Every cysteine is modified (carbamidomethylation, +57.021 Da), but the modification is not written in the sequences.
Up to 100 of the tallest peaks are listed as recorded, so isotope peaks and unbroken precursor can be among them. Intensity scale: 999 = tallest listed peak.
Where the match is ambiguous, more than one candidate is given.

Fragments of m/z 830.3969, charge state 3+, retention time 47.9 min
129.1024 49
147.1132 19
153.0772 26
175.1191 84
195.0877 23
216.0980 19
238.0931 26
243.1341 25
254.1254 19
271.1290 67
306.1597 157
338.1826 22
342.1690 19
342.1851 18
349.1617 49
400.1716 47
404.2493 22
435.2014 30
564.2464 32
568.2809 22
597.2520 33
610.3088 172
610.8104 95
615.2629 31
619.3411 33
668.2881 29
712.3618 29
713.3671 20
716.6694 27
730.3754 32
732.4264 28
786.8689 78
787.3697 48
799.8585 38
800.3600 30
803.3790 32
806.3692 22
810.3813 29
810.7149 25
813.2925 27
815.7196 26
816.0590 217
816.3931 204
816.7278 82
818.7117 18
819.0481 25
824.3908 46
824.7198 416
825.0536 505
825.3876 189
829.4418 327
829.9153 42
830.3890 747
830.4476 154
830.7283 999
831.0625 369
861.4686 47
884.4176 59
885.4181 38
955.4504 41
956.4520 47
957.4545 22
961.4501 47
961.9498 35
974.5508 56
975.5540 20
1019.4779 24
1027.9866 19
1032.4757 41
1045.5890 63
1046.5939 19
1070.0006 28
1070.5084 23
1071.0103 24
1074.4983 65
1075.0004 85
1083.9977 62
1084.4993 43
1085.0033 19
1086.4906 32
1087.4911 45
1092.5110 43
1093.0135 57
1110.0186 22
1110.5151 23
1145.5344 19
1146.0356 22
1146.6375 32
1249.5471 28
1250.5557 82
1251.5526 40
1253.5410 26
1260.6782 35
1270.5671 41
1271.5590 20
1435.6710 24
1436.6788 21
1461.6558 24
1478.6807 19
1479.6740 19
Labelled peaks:
  175.1191 y1
  306.1597 y2
  435.2014 y3
  564.2464 y4
  806.3692 y6
  610.3088 y10^2
  803.3790 y14^2
  961.4501 y18^2
  1074.4983 y20^2
  716.6694 y20^3
  1110.0186 y21^2
  1145.5344 y22^2
  342.1851 b3
  568.2809 b5
  884.4176 b9
  1270.5671 b13
  1027.9866 b20^2
  1092.5110 b21^2
  1032.4757 y8-17
  254.1254 b2-17
  1253.5410 b13-17
  1019.4779 b20-17^2
  1083.9977 b21-17^2
  824.3908 parent-18^3
  824.7198 parent-17^3
  830.3890 parent^3
  216.0980 internal ASG
  243.1341 internal LE
  610.8104 y10^2 iso1
  825.0536 parent-17^3 iso1
  825.3876 parent-17^3 iso2
  830.7283 parent^3 iso1
  831.0625 parent^3 iso2
  885.4181 b9 iso1
  961.9498 y18^2 iso1
  1075.0004 y20^2 iso1
  1084.4993 b21-17^2 iso1
  1085.0033 b21-17^2 iso2
  1093.0135 b21^2 iso1
  1110.5151 y21^2 iso1
  1146.0356 y22^2 iso1
Putative peptide: (carb)-RAAPEASGTPSSDAVSRLEEEMR
Estimated probability: 99%
Lower-ranked matches: n/a
Chemical formula: C99H165N33O40S
Calculated monoisotopic mass: 2488.1612 Da
Precursor mass error: +3.1 ppm
Intensity explained: 63%
Backbone bonds with an ion: 11 of 22
From protein: Coronin-1A (CORO1A, P31146)
Location: 416-438
Protein's organism: Homo sapiens
Residues whose order the peaks leave open: P4-E5, A6-T9, P10-D13, A14-R17, L18-E19

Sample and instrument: In terms of species, the sample is from Homo sapiens. Proteolytic enzyme: trypsin. Fragmentation mode: HCD.